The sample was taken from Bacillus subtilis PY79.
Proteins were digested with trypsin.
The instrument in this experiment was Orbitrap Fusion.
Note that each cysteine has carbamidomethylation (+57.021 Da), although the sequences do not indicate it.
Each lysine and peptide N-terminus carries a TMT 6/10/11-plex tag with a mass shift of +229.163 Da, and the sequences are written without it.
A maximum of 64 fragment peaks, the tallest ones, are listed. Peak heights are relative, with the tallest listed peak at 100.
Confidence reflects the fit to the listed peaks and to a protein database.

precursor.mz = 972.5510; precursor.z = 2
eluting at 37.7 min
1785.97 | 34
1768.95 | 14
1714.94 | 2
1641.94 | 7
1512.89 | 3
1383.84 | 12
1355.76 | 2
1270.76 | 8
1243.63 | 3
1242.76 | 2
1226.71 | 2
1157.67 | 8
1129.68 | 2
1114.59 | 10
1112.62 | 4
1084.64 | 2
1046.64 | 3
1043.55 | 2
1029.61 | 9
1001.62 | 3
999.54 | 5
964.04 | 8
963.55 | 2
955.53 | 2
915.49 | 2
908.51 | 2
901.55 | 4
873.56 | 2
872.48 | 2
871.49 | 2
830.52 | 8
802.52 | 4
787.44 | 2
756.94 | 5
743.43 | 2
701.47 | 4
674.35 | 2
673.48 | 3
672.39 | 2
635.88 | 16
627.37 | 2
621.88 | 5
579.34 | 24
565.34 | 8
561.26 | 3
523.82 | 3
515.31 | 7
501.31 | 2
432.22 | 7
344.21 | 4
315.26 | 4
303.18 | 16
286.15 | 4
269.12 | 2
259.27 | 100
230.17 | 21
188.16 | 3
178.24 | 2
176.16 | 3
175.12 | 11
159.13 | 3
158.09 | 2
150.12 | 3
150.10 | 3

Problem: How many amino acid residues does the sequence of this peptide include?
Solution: The peptide has 12 residues.

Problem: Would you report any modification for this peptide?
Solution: None.

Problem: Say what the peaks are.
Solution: y1 +R at 175.12; y2 +Q at 303.18; y3 +E at 432.22; y4 +E at 561.26; y5 +I at 674.35; y6 +L at 787.44; y7 +Q at 915.49; y8 +Q at 1043.55; y9 +A at 1114.59; y10 +E at 1243.63; b1 +N at 344.21; b2 +K at 701.47; b3 +E at 830.52; b4 +A at 901.55; b5 +Q at 1029.61; b6 +Q at 1157.67; b6 2+ at 579.34; b7 +L at 1270.76; b7 2+ at 635.88; b8 +I at 1383.84; b9 +E at 1512.89; b9 2+ at 756.94; b10 +E at 1641.94; y1-NH3 at 158.09; y2-NH3 at 286.15; b7-NH3 2+ at 627.37; a2 at 673.48; a3 at 802.52; a4 at 873.56; a5 at 1001.62; a6 at 1129.68; a7 at 1242.76; precursor-H2O 2+ at 963.55; precursor-NH3 2+ at 964.04; cleaved tag at 230.17

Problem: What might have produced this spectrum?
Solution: NKEAQQLIEEQR
Confidence in the match: 0.99

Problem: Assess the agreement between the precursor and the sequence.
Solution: +1.7 ppm, based on a calculated m/z of 972.5494.

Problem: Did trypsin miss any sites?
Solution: 1: after K2.

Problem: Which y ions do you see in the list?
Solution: y1, y2, y3, y4, y5, y6, y7, y8, y9 and y10.

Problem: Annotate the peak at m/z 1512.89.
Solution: Assignment for m/z 1512.89: b9, i.e. the first 9 residues (NKEAQQLIE), charge 1+.